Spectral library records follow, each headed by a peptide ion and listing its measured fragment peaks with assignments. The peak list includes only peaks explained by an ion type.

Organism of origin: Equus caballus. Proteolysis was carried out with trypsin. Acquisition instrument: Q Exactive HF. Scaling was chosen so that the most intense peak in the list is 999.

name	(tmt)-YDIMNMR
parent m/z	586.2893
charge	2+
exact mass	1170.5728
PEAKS
508.260  999 "b2" | 664.326  718 "y5" | 175.119  647 "y1" | 230.170  545 "intact tag" | 621.344  503 "b3" | 752.384  262 "b4"
866.427  226 "b5" | 158.092  220 "y1-NH3" | 246.090  172 "int. MN" | 403.175  153 "y3-NH3" | 289.132  151 "y2-NH3" | 779.353  128 "y6"
393.233  127 "b1" | 112.087  109 "Imm-R-NH3" | 306.159  104 "y2" | 365.238  87 "a1" | 593.349  76 "a3" | 838.431  76 "a5"
218.096  67 "int. MN-CO" | 420.201  67 "y3" | 551.242  66 "y4" | 201.123  63 "int. DI-CO" | 136.076  61 "Imm-Y" | 534.215  57 "y4-NH3"
229.118  52 "int. DI" | 359.173  48 "int. IMN" | 724.388  44 "a4" | 245.132  38 "int. IM" | 217.137  32 "int. IM-CO" | 647.300  31 "y5-NH3"
157.108  27 "y1-H2O" | 762.326  25 "y6-NH3"
Probability: 0.99

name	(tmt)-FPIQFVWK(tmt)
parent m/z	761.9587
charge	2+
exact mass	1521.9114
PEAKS
230.170  999 "intact tag" | 377.238  300 "b1" | 562.356  270 "y2" | 376.275  263 "y1" | 349.243  255 "a1" | 339.202  163 "int. PIQ"
1146.687  121 "y7" | 661.423  117 "y3" | 183.149  116 "int. PI-CO" | 715.434  102 "b4" | 808.492  94 "y4" | 486.271  84 "int. PIQF"
120.081  75 "Imm-F" | 862.503  74 "b5" | 211.144  59 "int. PI" | 936.551  57 "y5" | 587.375  53 "b3" | 474.291  48 "b2"
159.092  45 "Imm-W" | 961.570  45 "b6" | 919.524  34 "y5-NH3" | 559.381  34 "a3" | 585.339  32 "int. PIQFV" | 276.134  32 "int. QF"
375.202  30 "int. QFV" | 834.507  28 "a5" | 687.439  19 "a4" | 1049.632  18 "y6" | 248.140  15 "int. QF-CO"
Probability: 0.99

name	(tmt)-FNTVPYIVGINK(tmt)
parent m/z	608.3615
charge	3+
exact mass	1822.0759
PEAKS
691.398  999 "b4" | 592.329  859 "b3" | 490.318  737 "y2" | 660.424  681 "y4" | 230.170  532 "intact tag" | 261.123  472 "int. PY"
233.128  434 "int. PY-CO" | 951.513  371 "b6" | 376.275  330 "y1" | 564.334  235 "a3" | 759.493  221 "y5" | 663.403  219 "a4"
574.318  201 "b3-H2O" | 491.282  198 "b2" | 603.403  180 "y3" | 673.387  121 "b4-H2O" | 143.118  120 "int. GI-CO" | 923.517  109 "a6"
473.292  107 "y2-NH3" | 377.237  105 "b1" | 374.207  91 "int. PYI" | 788.451  71 "b5" | 136.076  65 "Imm-Y" | 185.165  60 "int. IV-CO"
1064.596  49 "b7" | 171.113  34 "int. GI" | 270.181  33 "int. IVG" | 120.081  33 "Imm-F" | 1036.596  32 "a7" | 349.243  32 "a1"
872.576  31 "y6" | 213.160  31 "int. IV" | 643.397  29 "y4-NH3" | 463.286  28 "a2" | 742.468  18 "y5-NH3"
Probability: 0.99

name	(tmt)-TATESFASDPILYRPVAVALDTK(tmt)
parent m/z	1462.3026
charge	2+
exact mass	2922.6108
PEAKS
893.044  999 "y14++" | 477.323  840 "y2" | 230.170  808 "intact tag" | 1139.541  576 "b9" | 1785.083  530 "y14" | 376.275  391 "y1"
632.345  290 "b4" | 719.377  258 "b5" | 331.217  251 "b1" | 402.254  225 "b2" | 1142.697  189 "y9" | 503.302  171 "b3"
866.445  161 "b6" | 937.482  150 "b7" | 776.470  109 "y5" | 592.350  106 "y3" | 211.144  105 "int. PI" | 303.222  105 "a1"
604.350  103 "a4" | 838.450  101 "a6" | 643.392  96 "int. PILYR" | 1224.154  90 "b21++" | 374.260  84 "a2" | 183.149  80 "int. PI-CO"
1121.531  80 "b9-H2O" | 324.228  78 "int. PIL" | 848.435  76 "b6-H2O" | 2447.307  74 "b21" | 705.434  70 "y4" | 1024.513  66 "b8"
691.382  65 "a5" | 701.365  64 "b5-H2O" | 268.165  59 "int. PVA" | 946.576  52 "y7" | 875.539  50 "y6" | 1768.060  50 "y14-NH3"
Probability: 0.99

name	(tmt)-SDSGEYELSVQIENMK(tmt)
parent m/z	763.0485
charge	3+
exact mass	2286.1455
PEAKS
705.325  999 "b5" | 997.431  727 "b7" | 136.076  583 "Imm-Y" | 868.388  525 "b6" | 376.275  498 "y1" | 230.170  415 "intact tag"
750.401  410 "y4" | 621.359  332 "y3" | 1179.537  272 "b9-H2O" | 507.316  257 "y2" | 863.486  199 "y5" | 293.113  155 "int. EY"
432.229  151 "b2" | 677.329  138 "a5" | 159.113  132 "int. SV-CO" | 1110.515  127 "b8" | 225.123  126 "int. EL-H2O" | 969.436  113 "a7"
576.282  108 "b4" | 840.394  105 "a6" | 991.544  95 "y6" | 1197.547  89 "b9" | 228.134  86 "int. VQ" | 974.518  82 "y6-NH3"
733.374  79 "y4-NH3" | 187.108  73 "int. SV" | 519.261  70 "b3" | 214.155  70 "int. QI-CO" | 732.390  57 "y4-H2O" | 604.332  53 "y3-NH3"
315.166  50 "int. SVQ" | 979.419  41 "b7-H2O" | 973.532  41 "y6-H2O" | 265.118  41 "int. EY-CO" | 215.139  41 "int. EL-CO" | 243.134  39 "int. EL"
201.123  38 "int. LS" | 1278.605  35 "b10-H2O" | 183.113  33 "int. LS-H2O" | 317.202  31 "b1" | 850.378  30 "b6-H2O" | 1082.521  30 "a8"
244.092  29 "int. EN" | 242.150  29 "int. QI" | 487.270  27 "y6-H2O++" | 1090.614  25 "y7"
Probability: 0.99

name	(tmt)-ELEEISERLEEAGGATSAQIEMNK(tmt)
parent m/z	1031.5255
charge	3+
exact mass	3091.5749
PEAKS
230.170  999 "intact tag" | 750.401  458 "y4" | 621.359  417 "y3" | 359.212  401 "b1" | 376.275  348 "y1" | 490.318  322 "y2"
730.382  303 "b4" | 1115.555  269 "b19++" | 863.485  239 "y5" | 843.466  214 "b5" | 601.339  213 "b3" | 331.217  184 "a1"
1025.861  165 "precursor-NH3+++" | 472.296  135 "b2" | 793.909  127 "b11++" | 729.387  122 "b10++" | 608.324  107 "b8++" | 1149.612  104 "y8"
1051.526  97 "b18++" | 1016.006  97 "b17++" | 921.967  97 "b15++" | 991.545  93 "y6" | 930.497  90 "b6" | 1236.618  90 "b21++"
886.448  90 "b14++" | 1059.541  88 "b7" | 1062.581  88 "y7" | 972.490  84 "b16++" | 1198.615  79 "b8-NH3" | 1007.002  72 "b17-H2O++"
1172.096  70 "b20++" | 1042.522  67 "b18-H2O++" | 1025.528  60 "precursor-H2O+++" | 473.293  60 "y2-NH3" | 702.387  59 "a4" | 1250.661  59 "y9"
1367.689  58 "y23++" | 974.522  57 "y6-NH3" | 444.301  55 "a2" | 1246.629  53 "y21++" | 1182.107  52 "y20++" | 1506.778  51 "y13"
1435.739  50 "y12" | 1359.170  50 "b23++" | 200.103  48 "int. AQ" | 573.344  44 "a3" | 1586.808  43 "b11" | 1311.151  42 "y22++"
243.134  41 "int. LE" | 1302.644  40 "y22-NH3++"
Probability: 0.99